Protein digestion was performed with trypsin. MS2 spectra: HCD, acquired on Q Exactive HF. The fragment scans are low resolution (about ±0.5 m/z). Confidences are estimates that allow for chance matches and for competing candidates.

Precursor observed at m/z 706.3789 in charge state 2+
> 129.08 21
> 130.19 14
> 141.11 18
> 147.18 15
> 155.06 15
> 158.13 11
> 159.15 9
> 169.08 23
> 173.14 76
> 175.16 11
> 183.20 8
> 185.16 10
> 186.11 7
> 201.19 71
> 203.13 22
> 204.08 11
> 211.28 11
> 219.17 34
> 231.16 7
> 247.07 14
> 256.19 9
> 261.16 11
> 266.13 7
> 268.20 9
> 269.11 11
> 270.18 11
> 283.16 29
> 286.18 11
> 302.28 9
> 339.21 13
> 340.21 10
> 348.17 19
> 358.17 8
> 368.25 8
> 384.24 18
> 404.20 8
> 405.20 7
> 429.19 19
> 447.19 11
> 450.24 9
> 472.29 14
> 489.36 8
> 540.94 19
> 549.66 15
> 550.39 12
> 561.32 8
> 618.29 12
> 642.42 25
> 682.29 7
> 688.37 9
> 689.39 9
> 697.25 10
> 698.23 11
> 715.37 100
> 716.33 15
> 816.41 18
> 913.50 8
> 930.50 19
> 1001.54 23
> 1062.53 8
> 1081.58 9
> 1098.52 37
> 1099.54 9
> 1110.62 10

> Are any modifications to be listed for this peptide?
No, none to report.

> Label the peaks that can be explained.
147.18 [y1]; 348.17 [y4]; 447.19 [y5]; 561.32 [y6]; 618.29 [y7]; 715.37 [y8]; 358.17 [y8^2+]; 816.41 [y9]; 930.50 [y10]; 1001.54 [y11]; 1098.52 [y12]; 201.19 [b2]; 129.08 [y1-18]; 1081.58 [y12-17]; 183.20 [b2-18]; 173.14 [a2]; 286.18 [a3]; 716.33 [y8 M+1]; 1099.54 [y12 M+1]

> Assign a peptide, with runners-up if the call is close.
TVLPANTPGNVGSGK (very strong, 99%)

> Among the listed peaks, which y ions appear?
y1, y4, y5, y6, y7, y8, y9, y10, y11 and y12.

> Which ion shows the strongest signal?
It is y8 at m/z 715.37: the last 8 residues (PGNVGSGK), charge 1+.